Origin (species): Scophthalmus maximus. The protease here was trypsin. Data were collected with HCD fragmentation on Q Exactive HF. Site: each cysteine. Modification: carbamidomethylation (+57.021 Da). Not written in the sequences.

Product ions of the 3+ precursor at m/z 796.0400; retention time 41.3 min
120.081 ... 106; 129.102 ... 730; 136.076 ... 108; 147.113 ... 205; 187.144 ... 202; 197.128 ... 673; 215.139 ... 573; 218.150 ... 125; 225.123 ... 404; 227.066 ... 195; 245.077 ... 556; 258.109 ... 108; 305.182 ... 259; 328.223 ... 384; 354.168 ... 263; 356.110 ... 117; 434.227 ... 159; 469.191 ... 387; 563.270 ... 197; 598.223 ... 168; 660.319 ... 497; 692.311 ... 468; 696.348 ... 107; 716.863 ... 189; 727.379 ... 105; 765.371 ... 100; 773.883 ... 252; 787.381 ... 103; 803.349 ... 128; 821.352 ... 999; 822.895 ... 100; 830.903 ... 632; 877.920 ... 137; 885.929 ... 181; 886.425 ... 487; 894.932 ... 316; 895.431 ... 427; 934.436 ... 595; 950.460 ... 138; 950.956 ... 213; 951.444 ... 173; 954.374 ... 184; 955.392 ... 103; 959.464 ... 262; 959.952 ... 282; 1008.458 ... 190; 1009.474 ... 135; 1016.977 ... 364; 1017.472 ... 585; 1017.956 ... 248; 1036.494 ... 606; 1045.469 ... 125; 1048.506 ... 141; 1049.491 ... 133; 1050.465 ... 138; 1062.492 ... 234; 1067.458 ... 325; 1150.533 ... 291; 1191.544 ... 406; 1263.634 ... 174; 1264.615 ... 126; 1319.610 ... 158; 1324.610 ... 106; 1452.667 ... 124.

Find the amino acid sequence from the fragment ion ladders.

Neutral precursor mass: 2385.098 Da, from m/z 796.0400 at charge 3+.

Here is the y series, read from the C-terminus and starting from water plus a proton (19.018):
y1 147.113: +128.095 = K
y2 218.150: +71.037 = A
y3 305.182: +87.032 = S
y4 434.227: +129.045 = E
y5 563.270: +129.043 = E
y6 692.311: +129.041 = E
y7 821.352: +129.041 = E
y8 934.436: +113.084 = L/I
y9 1062.492: +128.056 = Q
y10 1191.544: +129.052 = E
Delta mass, final y ion to intact peptide (MH+): 1194.56 = an unassigned stretch

b ions read from the N-terminal end; the starting point is a proton (1.007):
b 225.123: +224.116 = an unassigned stretch
b 354.168: +129.045 = E
b 469.191: +115.023 = D
b 954.374: +485.183 = an unassigned stretch
b 1067.458: +113.084 = L/I
b 1324.610: +257.152 = a gap that may be E + K, or R + T (this step gives no order)
b 1452.667: +128.057 = Q

The complement of y 1191.544 lies 128.11 from b 1067.458: K

Partial sequence: [224.116]ED[485.183]LKEQLEEEESAK. L stands for leucine or isoleucine, which have the same mass.

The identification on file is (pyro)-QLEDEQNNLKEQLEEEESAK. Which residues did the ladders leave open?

(pyro)-QL weighs 224.116, for the gap of 224.116.
EQNN weighs 485.187, for the gap of 485.183.
The peptide's calculated mass is 2385.082 Da.

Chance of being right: 90%
Ion assignments:
129.102 → y1-H2O
147.113 → y1
197.128 → a2
218.150 → y2
225.123 → b2
227.066 → int(ED-H2O)
245.077 → int(ED)
258.109 → int(EQ)
305.182 → y3
354.168 → b3
434.227 → y4
469.191 → b4
563.270 → y5
660.319 → y11 2+
692.311 → y6
716.863 → y12 2+
765.371 → y13-NH3 2+
773.883 → y13 2+
803.349 → y7-H2O
821.352 → y7
830.903 → y14 2+
885.929 → y15-H2O 2+
886.425 → y15-NH3 2+
894.932 → y15 2+
895.431 → y15 2+ M+1
934.436 → y8
950.460 → y16-H2O 2+
950.956 → y16-NH3 2+
954.374 → b8
959.464 → y16 2+
1008.458 → y17-NH3 2+
1016.977 → y17 2+
1017.472 → y17 2+ M+1
1045.469 → y9-NH3
1062.492 → y9
1067.458 → b9
1191.544 → y10
1319.610 → y11
1324.610 → b11
1452.667 → b12